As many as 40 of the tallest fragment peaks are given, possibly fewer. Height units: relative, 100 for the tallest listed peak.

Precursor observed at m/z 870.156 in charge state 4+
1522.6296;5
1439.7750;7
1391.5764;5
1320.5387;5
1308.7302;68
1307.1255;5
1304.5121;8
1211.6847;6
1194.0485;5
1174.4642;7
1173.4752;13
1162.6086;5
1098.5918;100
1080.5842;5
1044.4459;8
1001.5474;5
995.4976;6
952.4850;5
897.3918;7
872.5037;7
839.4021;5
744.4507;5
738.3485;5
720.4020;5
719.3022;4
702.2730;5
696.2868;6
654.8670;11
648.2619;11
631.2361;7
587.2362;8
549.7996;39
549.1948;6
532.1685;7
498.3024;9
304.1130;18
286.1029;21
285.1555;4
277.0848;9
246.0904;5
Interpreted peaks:
498.3024  y4+
744.4507  y6+ +FV
872.5037  y7+ +Q
1001.5474  y8+ +E
1098.5918  y9+ +P
549.7996  y9++
1211.6847  y10+ +I
1308.7302  y11+ +P
654.8670  y11++
1439.7750  y12+ +M
720.4020  y12++
1194.0485  y20++
304.1130  b3+ +SSE
549.1948  b5+ +MN
648.2619  b6+ +V
719.3022  b7+ +A
1080.5842  y9-H2O+
286.1029  b3-H2O+
532.1685  b5-NH3+
631.2361  b6-NH3+
702.2730  b7-NH3+
246.0904  internal-MN
277.0848  internal-M(+15.99)E
285.1555  internal-NVA
Best hit: SSEMNVAFPKPDSDEQM(+15.99)EMPIPEQFVHTIK
Conf.: 85%
Runners-up: SSEMNVAFPKPDSDEQMEM(+15.99)PIPEQFVHTIK (5%)
Positional isomers that this scan does not fully resolve.
Mods: oxidation on M17
Formula: C151H233N37O51S3
Matched intensity: 78%
Protein match: C-CAP/cofactor C-like domain-containing protein (Esi_0124_0040, D7FIY2)
Position in protein: 397-426
Observed mass: 3476.595 Da
Order not shown by the fragments: S1-E3, M4-N5, F8-K10, P11-E18, F25-V26, H27-K30

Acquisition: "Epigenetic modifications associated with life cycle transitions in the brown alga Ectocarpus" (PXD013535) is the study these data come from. Origin (species): Ectocarpus siliculosus. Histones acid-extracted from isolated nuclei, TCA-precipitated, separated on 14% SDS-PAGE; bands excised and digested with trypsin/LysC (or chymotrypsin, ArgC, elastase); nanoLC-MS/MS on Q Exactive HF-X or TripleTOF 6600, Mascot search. The sample: strain: Ec32; material: histones from isolated nuclei; extract: acid-extracted histones, SDS-PAGE gel band, protease digest. Proteins were subjected to digestion with trypsin. Spectra were acquired by HCD fragmentation; the instrument was Q Exactive HF-X.